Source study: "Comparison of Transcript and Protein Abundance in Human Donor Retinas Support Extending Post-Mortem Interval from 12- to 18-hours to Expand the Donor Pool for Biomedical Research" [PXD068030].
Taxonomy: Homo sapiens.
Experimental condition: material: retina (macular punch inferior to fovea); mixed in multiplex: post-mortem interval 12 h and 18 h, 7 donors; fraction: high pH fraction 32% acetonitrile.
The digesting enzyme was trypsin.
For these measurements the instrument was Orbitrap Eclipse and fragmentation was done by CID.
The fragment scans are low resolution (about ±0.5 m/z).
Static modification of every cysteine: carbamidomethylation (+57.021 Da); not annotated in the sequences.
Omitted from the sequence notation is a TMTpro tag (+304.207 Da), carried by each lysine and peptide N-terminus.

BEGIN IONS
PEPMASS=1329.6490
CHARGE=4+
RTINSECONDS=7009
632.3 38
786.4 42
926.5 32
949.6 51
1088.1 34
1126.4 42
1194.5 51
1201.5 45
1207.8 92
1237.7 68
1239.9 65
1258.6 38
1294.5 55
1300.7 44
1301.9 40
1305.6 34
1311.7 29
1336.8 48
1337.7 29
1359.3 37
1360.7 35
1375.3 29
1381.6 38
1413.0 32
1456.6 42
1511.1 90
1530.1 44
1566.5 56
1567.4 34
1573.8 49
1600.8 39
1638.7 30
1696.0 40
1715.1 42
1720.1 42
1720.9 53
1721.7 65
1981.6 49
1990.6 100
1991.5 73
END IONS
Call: VLDVSNSFAVPFDEDDKDDSVWFLDHDYLENMYGMFK
Confidence: 99%
Alternative assignments: none in contention
Modified residues: only the fixed ones
Formula: C224[13C]21H355N47[15N]6O74S2
Monoisotopic mass: 5314.5613 Da
Precursor mass error: +1.1 ppm
Bonds covered: 16 of 36
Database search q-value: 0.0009
From protein: 26S proteasome non-ATPase regulatory subunit 7 (PSMD7, P51665)
Residues: 47-83
Species: Homo sapiens
Order not fixed by the main ion series: V1-L2, V4-A9, P11-D13, E14-D15, K17-D19, S20-D25, D27-E30, F36-K37
Peak annotations:
632.3,b3
786.4,y4
926.5,y12^2
949.6,y5
1088.1,y21^3
1126.4,y22^3
1194.5,y7
1201.5,b26^3
1207.8,y24^3
1237.7,b9
1336.8,b10
1337.7,b10 M+1
1359.3,b19^2
1360.7,y28^3
1413.0,b31^3
1456.6,b32^3
1511.1,b33^3
1530.1,b34^3
1573.8,b35^3
1600.8,y35^3
1696.0,b13
1715.1,y11
1990.6,y27^2